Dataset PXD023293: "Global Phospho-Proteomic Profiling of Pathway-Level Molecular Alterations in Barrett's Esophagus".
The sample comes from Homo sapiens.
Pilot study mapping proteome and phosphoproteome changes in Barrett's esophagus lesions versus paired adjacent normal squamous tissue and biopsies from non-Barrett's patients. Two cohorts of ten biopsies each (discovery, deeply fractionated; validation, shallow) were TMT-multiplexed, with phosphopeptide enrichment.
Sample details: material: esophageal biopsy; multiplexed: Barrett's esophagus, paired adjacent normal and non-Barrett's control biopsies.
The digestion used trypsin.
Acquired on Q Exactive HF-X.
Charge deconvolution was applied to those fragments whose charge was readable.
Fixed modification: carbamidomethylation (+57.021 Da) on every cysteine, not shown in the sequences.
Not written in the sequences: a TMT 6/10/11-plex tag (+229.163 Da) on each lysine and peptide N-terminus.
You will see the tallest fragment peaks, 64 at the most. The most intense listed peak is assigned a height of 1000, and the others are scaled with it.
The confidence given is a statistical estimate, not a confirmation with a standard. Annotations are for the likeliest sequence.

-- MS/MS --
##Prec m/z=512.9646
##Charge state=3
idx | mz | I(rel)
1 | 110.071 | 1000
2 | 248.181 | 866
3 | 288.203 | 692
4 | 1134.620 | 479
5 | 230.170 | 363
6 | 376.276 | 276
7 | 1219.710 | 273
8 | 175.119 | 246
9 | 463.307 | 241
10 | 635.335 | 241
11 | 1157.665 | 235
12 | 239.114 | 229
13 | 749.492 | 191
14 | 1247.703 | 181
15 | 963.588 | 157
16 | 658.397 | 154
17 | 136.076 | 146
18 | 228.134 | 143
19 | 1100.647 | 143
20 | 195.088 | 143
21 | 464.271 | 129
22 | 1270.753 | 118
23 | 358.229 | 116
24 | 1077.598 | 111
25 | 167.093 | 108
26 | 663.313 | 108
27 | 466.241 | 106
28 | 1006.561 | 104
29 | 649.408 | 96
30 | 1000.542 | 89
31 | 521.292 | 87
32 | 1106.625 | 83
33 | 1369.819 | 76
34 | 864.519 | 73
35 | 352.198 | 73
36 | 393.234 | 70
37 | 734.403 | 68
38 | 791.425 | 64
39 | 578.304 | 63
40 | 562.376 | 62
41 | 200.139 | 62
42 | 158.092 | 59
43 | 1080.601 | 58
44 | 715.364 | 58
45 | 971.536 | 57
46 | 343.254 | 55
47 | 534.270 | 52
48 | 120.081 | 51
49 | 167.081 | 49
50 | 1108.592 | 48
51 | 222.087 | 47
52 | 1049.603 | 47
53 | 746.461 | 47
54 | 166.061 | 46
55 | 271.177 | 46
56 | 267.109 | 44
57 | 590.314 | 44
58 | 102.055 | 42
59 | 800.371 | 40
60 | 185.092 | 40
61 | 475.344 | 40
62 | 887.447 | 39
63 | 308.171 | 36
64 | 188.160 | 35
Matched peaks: 376.28 [y1], 463.31 [y2], 562.38 [y3], 649.41 [y4], 746.46 [y5], 358.23 [b1], 521.29 [b2], 635.34 [b3], 734.40 [b4], 791.43 [b5], 136.08 [Y immonium], 230.17 [tag ion]
Peptide: QYNVGPSVSK, confident
Calculated mass: 1535.8713 Da; Bond coverage: 9 of 9; Species: Homo sapiens; Order taken from the database: none